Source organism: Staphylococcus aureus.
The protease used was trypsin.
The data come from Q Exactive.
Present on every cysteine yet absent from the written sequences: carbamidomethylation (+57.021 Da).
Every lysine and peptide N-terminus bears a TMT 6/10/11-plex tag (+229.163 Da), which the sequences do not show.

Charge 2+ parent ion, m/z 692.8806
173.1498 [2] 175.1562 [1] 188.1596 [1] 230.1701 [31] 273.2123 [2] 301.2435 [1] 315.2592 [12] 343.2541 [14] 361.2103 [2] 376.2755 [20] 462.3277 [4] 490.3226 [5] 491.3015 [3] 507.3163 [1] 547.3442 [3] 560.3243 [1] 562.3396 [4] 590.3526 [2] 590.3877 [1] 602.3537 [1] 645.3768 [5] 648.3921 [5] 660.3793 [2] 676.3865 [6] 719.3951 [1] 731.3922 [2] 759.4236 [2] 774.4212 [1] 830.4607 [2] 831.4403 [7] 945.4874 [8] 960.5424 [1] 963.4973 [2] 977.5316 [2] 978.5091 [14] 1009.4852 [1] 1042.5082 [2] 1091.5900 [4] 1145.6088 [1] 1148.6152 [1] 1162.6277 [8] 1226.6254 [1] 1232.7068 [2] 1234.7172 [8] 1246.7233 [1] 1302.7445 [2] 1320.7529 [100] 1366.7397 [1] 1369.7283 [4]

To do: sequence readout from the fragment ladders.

The precursor ion at m/z 692.8806 carries charge 2+, so its neutral mass is 1383.747 Da.

y ladder, read from the C-terminal end, beginning with water plus a proton (19.018):
y1 376.2755: +357.2577 = K(+229.16)
y2 491.3015: +115.0260 = D
y3 562.3396: +71.0381 = A
y? 1042.5082: +480.1686 = a gap that this step does not resolve
Gap between the last y ion and the whole peptide (MH+): 342.25 = L/I with the terminal +229.16

The b series goes from the N-terminus, and its starting value is a proton (1.007):
b1 343.2541: +342.2468 = L/I with the terminal +229.16
b2 490.3226: +147.0685 = F
b3 547.3442: +57.0216 = G
b4 676.3865: +129.0423 = E
b? 1009.4852: +333.0987 = a gap, perhaps M(+15.99) + W
Last b ion to whole peptide (MH+, less water): 357.26 = K(+229.16)

Joining the ladders at b 676.3865 and y 562.3396: 147.04 = M(+15.99)

Spectrum assigned to IFGEM[+15.9949]ADK (calc. 1383.747 Da). The masses do not tell L from I, so that choice is not read from the ladders.

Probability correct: 99%
Peak identities:
m/z 230.1701: cleaved tag
m/z 376.2755: y1
m/z 343.2541: b1
m/z 978.5091: y7-CH4SO
m/z 315.2592: a1
m/z 945.4874: b7-CH4SO
m/z 831.4403: y6-CH4SO
m/z 676.3865: b4
m/z 648.3921: a4
m/z 490.3226: b2
m/z 645.3768: y4-CH4SO
m/z 562.3396: y3
m/z 462.3277: a2
m/z 491.3015: y2
m/z 547.3442: b3
m/z 759.4236: b5-CH4SO
m/z 1042.5082: y7
m/z 830.4607: b6-CH4SO
m/z 774.4212: y5-CH4SO
m/z 1009.4852: b7